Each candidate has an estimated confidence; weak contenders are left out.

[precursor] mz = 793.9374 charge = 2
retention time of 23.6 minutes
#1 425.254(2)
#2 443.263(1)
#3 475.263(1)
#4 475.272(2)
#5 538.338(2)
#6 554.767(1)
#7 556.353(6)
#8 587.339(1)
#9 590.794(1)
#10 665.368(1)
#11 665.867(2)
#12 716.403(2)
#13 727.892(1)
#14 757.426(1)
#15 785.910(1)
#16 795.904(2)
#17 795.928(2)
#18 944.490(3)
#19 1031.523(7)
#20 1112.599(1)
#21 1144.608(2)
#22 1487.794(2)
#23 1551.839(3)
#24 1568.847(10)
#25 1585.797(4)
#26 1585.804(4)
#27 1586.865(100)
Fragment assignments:
  425.254 b5-H2O
  443.263 b5
  475.263 y4
  538.338 b6-H2O
  556.353 b6
  665.368 y12++
  716.403 y6
  757.426 b8
  944.490 y8
  1031.523 y9
  1112.599 b11
  1144.608 y10
  1487.794 y14
  1586.865 precursor
Peptide matches:
- VGTGKISNNQINVSR: almost certain
Monoisotopic mass: 1585.8536 Da
Backbone bonds with an ion: 8 of 14
Protein: T9SS C-terminal target domain-containing protein (D1632_17435, A0A3M7L7U5)
Location: 926-940

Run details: organism=Chryseobacterium nematophagum. The sample: material: culture supernatant (secreted proteins); genotype: wild type; time: overnight culture; extract: TCA precipitation. Protein digestion was performed with trypsin. Instrument used: timsTOF HT.